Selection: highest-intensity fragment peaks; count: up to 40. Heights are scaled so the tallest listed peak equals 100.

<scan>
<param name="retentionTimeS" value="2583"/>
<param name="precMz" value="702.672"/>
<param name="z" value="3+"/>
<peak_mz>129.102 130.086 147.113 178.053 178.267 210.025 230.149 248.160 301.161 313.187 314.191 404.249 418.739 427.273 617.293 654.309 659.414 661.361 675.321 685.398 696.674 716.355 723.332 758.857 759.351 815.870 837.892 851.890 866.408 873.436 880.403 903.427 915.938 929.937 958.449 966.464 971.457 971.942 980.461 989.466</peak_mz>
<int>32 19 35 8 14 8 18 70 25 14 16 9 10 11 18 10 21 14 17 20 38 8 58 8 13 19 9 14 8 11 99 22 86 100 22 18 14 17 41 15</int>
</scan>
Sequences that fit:
- SGRPYNPSMSRPDAWGVTK 90%
PTMs: none
Share of listed intensity explained: 67%
Cleavages seen: 9 of 18
Organism: Mus musculus
Neutral mass: 2104.994 Da
Peptide ends: one end was not made by the enzyme
Residues the ladder does not order: S1-R3, P4-N6, P7-R11, P12-D13
Identified fragments: 147.11 = y1; 248.16 = y2; 404.25 = y4; 661.36 = y6; 716.36 = y13^2; 903.43 = y16^2; 301.16 = b3; 675.32 = b6; 617.29 = b11^2; 723.33 = b13^2; 758.86 = b14^2; 851.89 = b15^2; 880.40 = b16^2; 929.94 = b17^2; 980.46 = b18^2; 129.10 = y1-H2O; 130.09 = y1-NH3; 230.15 = y2-H2O; 971.46 = b18-H2O^2; 971.94 = b18-NH3^2; 696.67 = prec-H2O^3

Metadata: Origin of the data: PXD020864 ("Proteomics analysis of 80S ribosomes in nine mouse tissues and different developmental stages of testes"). Organism: Mus musculus. Digested with trypsin. The instrument was Orbitrap Fusion Lumos, and the fragmentation method was HCD.